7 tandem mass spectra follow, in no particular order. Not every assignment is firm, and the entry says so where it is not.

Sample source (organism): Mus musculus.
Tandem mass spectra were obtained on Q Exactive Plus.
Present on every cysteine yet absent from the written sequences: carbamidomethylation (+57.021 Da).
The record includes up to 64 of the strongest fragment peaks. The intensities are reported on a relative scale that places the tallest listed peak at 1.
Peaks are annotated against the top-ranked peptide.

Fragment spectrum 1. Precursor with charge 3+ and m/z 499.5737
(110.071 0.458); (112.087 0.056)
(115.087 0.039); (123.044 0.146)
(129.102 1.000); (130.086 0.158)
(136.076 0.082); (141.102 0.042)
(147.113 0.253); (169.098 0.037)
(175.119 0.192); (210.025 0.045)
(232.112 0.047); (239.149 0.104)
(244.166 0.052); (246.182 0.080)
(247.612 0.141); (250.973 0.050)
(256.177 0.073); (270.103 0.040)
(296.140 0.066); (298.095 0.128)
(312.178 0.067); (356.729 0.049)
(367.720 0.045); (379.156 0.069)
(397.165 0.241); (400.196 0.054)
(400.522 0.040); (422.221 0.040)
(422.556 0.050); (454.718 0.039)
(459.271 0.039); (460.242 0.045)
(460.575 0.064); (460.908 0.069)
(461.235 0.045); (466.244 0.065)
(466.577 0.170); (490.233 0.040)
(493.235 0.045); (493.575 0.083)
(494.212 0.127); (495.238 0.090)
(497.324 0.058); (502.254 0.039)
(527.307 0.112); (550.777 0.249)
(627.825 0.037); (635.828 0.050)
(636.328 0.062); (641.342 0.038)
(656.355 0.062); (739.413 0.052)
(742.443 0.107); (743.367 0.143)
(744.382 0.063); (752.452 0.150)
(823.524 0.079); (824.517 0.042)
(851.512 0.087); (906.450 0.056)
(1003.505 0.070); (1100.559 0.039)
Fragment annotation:
175.119,y1
312.178,y2
527.307,y4
656.355,y5
743.367,y6
906.450,y7
1003.505,y8
502.254,y8 2+
1100.559,y9
550.777,y9 2+
298.095,b2
397.165,b3
494.212,b4
247.612,b4 2+
296.140,b5 2+
493.235,y8-H2O 2+
379.156,b3-H2O
270.103,a2
493.575,prec-H2O 3+
110.071,imm. H
112.087,imm. R-NH3
136.076,imm. Y
744.382,y6 isotope
Proposed peptides: {"HCVPPYSESKHR": 0.99}
Precursor mass error: +0.2 ppm

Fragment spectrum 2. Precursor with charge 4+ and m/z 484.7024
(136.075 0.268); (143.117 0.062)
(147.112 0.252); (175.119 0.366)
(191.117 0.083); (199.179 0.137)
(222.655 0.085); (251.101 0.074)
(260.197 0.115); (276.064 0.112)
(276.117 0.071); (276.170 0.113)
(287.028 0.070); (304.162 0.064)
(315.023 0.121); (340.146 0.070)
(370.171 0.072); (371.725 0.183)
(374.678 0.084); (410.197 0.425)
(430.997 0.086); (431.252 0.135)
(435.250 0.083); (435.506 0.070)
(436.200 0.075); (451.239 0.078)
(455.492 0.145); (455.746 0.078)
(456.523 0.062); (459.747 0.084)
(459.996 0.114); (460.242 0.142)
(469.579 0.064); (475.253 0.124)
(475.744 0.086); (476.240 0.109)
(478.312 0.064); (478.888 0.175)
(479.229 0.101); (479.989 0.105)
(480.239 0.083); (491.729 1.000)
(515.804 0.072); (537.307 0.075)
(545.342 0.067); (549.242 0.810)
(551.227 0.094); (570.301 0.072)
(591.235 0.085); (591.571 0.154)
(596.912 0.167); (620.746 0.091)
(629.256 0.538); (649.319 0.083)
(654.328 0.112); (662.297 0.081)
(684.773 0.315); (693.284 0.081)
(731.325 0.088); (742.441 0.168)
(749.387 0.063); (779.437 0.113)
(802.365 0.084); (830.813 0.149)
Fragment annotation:
175.119,y1
304.162,y2
374.678,y5 2+
410.197,y6 2+
491.729,y7 2+
549.242,y8 2+
629.256,y9 2+
693.284,y10 2+
830.813,y12 2+
596.912,y13 3+
276.170,b2
436.200,b3
551.227,b4
276.117,b4 2+
340.146,b5 2+
570.301,y4-H2O
731.325,y5-NH3
802.365,y6-NH3
620.746,y9-NH3 2+
684.773,y10-NH3 2+
276.064,int(CD)
136.075,imm. Y
Proposed peptides: {"FKCDQCDYACRQER": 0.99}
Precursor mass error: -0.9 ppm

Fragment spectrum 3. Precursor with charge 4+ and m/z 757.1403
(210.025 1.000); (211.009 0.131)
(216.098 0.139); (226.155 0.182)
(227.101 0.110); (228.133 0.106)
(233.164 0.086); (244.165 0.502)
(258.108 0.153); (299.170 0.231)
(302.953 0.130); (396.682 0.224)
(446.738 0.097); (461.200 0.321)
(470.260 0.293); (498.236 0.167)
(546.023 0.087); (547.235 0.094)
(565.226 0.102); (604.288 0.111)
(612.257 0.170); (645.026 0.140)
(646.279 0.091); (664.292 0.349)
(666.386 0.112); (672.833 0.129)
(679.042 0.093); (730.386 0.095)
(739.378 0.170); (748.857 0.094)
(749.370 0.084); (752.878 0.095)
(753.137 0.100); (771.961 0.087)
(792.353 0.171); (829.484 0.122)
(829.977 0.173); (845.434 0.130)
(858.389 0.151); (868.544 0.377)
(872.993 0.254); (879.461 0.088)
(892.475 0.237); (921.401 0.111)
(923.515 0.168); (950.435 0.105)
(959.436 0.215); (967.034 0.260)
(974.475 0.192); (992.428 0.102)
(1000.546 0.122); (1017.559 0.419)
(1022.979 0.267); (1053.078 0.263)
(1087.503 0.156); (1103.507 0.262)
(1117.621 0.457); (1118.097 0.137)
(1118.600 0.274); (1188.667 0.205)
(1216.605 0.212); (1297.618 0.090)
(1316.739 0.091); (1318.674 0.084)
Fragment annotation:
244.165,y2
470.260,y4
666.386,y6
892.475,y8
446.738,y8 2+
1117.621,y10
1188.667,y11
1316.739,y12
771.961,y14 2+
829.484,y15 2+
872.993,y16 2+
923.515,y17 2+
967.034,y18 2+
645.026,y18 3+
1017.559,y19 2+
1053.078,y20 2+
565.226,b5
664.292,b6
792.353,b7
396.682,b7 2+
921.401,b8
461.200,b8 2+
992.428,b9
547.235,b10 2+
226.155,y2-H2O
646.279,b6-H2O
1318.674,b25-NH3 2+
752.878,prec-NH3 4+
227.101,int(PE)
228.133,int(VQ)
258.108,int(QE)
753.137,prec-NH3 4+ isotope
829.977,y15 2+ isotope
Proposed peptides: {"M[Oxidation]KDSSVQEATSTSDILKAPKPEPVPEPK": 0.99}
Precursor mass error: -0.1 ppm

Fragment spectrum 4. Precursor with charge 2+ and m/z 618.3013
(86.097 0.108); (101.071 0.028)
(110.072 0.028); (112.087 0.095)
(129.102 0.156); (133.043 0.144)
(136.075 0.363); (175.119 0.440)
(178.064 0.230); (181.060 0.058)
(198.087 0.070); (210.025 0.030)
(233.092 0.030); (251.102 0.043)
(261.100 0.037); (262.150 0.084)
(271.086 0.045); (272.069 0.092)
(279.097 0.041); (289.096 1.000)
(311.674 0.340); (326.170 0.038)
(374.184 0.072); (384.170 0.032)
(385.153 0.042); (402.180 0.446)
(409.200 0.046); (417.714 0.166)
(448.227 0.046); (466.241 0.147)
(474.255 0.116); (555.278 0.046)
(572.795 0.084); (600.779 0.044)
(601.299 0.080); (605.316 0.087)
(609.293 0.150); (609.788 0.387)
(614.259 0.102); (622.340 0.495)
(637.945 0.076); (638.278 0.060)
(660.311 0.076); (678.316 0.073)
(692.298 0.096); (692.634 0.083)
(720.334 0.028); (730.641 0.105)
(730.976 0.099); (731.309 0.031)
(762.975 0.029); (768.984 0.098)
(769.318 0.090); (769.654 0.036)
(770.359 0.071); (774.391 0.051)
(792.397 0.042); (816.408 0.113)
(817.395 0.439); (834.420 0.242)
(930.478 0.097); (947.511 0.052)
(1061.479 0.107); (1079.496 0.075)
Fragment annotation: no ion series assigned
Proposed peptides: no confident match

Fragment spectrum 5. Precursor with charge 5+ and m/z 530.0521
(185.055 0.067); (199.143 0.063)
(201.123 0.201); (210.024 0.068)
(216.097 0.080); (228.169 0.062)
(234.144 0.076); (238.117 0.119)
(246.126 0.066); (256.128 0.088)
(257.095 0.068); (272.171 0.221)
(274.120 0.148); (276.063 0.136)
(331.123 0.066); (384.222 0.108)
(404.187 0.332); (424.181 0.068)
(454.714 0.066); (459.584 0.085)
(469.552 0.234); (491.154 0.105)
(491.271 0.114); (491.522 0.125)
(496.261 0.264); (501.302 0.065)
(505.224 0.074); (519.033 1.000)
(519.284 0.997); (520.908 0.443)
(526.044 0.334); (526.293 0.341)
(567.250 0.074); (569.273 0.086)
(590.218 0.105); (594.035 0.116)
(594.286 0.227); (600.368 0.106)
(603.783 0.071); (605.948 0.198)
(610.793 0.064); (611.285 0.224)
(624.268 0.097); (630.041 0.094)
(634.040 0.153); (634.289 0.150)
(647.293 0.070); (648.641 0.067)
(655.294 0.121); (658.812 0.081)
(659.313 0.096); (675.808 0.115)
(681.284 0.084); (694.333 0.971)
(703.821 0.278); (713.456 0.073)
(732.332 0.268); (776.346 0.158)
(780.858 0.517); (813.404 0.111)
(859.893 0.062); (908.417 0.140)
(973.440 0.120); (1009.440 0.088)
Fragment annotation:
272.171,y2
496.261,y4
611.285,y5
1009.440,y9
505.224,y9 2+
569.273,y10 2+
655.294,y12 2+
703.821,y13 2+
469.552,y13 3+
732.332,y14 2+
780.858,y15 2+
520.908,y15 3+
859.893,y17 2+
908.417,y18 2+
605.948,y18 3+
648.641,y19 3+
274.120,b2
246.126,a2
238.117,int(PSA-H2O)
256.128,int(PSA)
331.123,int(DSQ)
384.222,int(KPSA)
424.181,int(PGPGD)
491.154,int(CDSQ)
Proposed peptides: {"LCDSQVKPSAPGPGDKSSSHDSHPR": 0.99}
Precursor mass error: -0.4 ppm

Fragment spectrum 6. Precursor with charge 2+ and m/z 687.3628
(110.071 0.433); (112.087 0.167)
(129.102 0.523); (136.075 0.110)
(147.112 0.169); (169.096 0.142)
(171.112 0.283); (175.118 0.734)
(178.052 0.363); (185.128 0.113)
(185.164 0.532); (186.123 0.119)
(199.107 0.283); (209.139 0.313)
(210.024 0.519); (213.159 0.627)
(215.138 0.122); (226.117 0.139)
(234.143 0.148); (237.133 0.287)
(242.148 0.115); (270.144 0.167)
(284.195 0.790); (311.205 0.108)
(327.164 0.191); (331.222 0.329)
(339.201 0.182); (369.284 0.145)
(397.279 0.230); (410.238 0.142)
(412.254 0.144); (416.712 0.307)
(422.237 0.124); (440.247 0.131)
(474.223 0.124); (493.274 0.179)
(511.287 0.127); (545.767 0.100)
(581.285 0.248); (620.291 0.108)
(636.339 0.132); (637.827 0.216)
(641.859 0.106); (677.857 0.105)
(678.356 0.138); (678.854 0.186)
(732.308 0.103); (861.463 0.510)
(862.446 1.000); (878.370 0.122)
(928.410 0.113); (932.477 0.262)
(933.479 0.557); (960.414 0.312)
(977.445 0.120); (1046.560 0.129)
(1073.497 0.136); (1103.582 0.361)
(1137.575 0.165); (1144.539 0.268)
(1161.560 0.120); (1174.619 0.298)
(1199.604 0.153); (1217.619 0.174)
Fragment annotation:
175.118,y1
331.222,y2
620.291,y4
878.370,y6
977.445,y7
545.767,y8 2+
1161.560,y9
581.285,y9 2+
637.827,y10 2+
213.159,b2
284.195,b3
397.279,b4
1199.604,b10
732.308,y5-NH3
960.414,y7-NH3
1073.497,y8-NH3
1144.539,y9-NH3
185.164,a2
369.284,a4
678.356,prec-H2O 2+
678.854,prec-NH3 2+
112.087,imm. R-NH3
Proposed peptides: {"VLALVEECERR": 0.99}
Precursor mass error: -1.6 ppm

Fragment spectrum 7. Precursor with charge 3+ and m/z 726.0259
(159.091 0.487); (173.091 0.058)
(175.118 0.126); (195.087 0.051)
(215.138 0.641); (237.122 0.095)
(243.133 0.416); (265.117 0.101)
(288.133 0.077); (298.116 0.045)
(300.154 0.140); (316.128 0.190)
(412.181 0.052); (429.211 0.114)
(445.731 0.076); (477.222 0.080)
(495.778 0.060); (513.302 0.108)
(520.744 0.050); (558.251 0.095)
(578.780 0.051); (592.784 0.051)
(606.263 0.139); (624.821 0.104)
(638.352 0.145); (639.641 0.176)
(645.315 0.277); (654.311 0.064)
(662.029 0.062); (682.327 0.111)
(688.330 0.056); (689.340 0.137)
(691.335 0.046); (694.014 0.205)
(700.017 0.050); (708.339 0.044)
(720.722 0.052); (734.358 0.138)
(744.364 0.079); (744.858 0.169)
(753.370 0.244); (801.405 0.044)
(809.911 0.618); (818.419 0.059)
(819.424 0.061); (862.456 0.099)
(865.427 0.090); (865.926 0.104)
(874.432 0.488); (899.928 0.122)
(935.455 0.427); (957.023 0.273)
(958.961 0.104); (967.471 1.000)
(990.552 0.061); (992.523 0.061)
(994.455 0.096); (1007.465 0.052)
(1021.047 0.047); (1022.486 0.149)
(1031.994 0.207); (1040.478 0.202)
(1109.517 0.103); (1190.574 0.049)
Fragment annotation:
175.118,y1
477.222,y4
606.263,y5
734.358,y6
862.456,y7
990.552,y8
495.778,y8 2+
624.821,y10 2+
689.340,y11 2+
753.370,y12 2+
809.911,y13 2+
874.432,y14 2+
967.471,y15 2+
645.315,y15 3+
1031.994,y16 2+
688.330,y16 3+
243.133,b2
429.211,b3
558.251,b4
744.364,y12-H2O 2+
744.858,y12-NH3 2+
801.405,y13-NH3 2+
865.427,y14-H2O 2+
865.926,y14-NH3 2+
958.961,y15-NH3 2+
215.138,a2
288.133,int(EW-CO)
298.116,int(EW-H2O)
316.128,int(EW)
159.091,imm. W
Proposed peptides: {"LEWELQEEEKKKECAAR": 0.99}
Precursor mass error: -3.3 ppm